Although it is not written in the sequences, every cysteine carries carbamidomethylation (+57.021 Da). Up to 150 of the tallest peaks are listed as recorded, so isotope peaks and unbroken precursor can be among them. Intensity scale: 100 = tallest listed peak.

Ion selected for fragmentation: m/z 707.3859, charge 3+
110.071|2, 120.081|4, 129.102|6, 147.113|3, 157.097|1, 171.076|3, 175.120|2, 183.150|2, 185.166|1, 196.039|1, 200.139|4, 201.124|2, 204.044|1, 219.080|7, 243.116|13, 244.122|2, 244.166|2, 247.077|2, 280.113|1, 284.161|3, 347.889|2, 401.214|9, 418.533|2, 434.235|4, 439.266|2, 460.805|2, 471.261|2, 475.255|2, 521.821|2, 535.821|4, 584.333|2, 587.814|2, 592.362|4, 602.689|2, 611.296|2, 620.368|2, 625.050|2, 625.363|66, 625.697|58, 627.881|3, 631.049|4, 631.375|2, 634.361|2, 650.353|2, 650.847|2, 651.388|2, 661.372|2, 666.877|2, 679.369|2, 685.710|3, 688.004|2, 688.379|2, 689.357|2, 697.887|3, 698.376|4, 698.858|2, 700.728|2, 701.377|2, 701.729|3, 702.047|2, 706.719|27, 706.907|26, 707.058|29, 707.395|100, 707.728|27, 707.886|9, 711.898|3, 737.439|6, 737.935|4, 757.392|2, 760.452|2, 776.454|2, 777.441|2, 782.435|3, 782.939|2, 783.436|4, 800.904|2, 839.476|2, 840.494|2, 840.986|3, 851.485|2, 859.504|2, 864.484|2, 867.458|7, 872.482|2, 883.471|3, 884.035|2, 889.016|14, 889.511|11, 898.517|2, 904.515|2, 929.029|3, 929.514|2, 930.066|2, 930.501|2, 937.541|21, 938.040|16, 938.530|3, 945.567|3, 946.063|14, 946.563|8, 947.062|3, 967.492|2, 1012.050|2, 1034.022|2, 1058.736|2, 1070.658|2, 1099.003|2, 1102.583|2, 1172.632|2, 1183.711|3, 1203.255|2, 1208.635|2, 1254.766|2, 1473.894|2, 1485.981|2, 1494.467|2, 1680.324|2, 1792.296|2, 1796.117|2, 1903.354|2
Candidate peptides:
1. DMPPDLLLQVLKQLDPER (prob. 90%)
Monoisotopic mass: 2119.1347 Da
Error: +0.5 ppm
Explained intensity: 33%
Observed mass: 2119.136 Da
Residues the ladder does not order: D1-M2, D5-K12, Q13-D15, P16-E17
What each peak is: 625.363: y16^3+, 625.697: y16^3+ isotope, 937.541: y16^2+, 938.040: y16^2+ isotope, 889.016: y15^2+, 889.511: y15^2+ isotope, 401.214: y3, 867.458: y7-H2O, 219.080: a2, 434.235: y7-H2O^2+, 929.029: y16-NH3^2+, 701.377: parent-H2O^3+, 840.494: y14^2+, 175.120: y1, 247.077: b2, 757.392: y6, 661.372: y11-NH3^2+, 851.485: b15-H2O^2+

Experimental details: Conditions of this sample: run type: standard. How were the ions fragmented? By HCD. These are synthetic peptides, not a digest.